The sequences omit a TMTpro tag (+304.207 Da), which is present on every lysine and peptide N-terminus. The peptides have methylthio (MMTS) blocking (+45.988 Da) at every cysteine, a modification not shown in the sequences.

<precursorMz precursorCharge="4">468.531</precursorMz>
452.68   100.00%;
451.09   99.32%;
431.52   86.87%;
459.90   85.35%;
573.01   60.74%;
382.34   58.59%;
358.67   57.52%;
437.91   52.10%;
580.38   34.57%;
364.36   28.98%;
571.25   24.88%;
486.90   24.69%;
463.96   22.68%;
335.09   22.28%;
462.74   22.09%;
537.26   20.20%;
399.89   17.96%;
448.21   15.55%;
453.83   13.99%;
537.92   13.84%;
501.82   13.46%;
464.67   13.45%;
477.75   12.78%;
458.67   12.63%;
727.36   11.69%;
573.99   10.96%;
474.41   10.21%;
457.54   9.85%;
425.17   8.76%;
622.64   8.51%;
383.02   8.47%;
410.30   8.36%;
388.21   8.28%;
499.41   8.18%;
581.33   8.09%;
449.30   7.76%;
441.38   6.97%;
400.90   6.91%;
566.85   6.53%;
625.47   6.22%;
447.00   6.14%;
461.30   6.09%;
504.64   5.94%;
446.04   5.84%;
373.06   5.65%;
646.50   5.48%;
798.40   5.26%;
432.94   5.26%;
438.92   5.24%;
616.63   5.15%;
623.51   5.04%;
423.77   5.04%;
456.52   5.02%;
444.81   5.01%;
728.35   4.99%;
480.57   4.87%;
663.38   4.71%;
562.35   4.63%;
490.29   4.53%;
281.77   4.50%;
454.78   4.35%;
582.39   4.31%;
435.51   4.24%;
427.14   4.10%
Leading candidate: KHQAAM[+15.9949]EK
Confidence: probable, 95%
Mods: oxidation on M6; Calculated monoisotopic mass: 1870.0916 Da; Intensity explained: 50%; Bonds covered: 6 of 7; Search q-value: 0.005; From protein: Serine/threonine-protein kinase TAO1 (TAOK1, Q7L7X3); Organism: Homo sapiens; Order not fixed by the main ion series: K1-H2
What each peak is: 451.09 y1; 580.38 y2; 727.36 y3; 364.36 y3^2+; 798.40 y4; 399.89 y4^2+; 499.41 y6^2+; 437.91 b2^2+; 501.82 b3^2+; 537.26 b4^2+; 358.67 b4^3+; 573.01 b5^2+; 382.34 b5^3+; 646.50 b6^2+; 431.52 b6^3+; 474.41 b7^3+; 562.35 y2-H2O; 581.33 y2 isotope; 728.35 y3 isotope

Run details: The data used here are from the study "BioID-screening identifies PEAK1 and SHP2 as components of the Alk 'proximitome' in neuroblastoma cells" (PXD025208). Sample: Homo sapiens. Conditions of this sample: strain: neuroblastoma cell line expressing inducible ALK-BirA*; material: cells; extract: streptavidin pull-down of biotinylated proteins. For digestion, trypsin was used. Spectra were acquired by CID fragmentation; the instrument was Orbitrap Fusion Lumos. Fragment masses are of low resolution, good to about 0.5 m/z.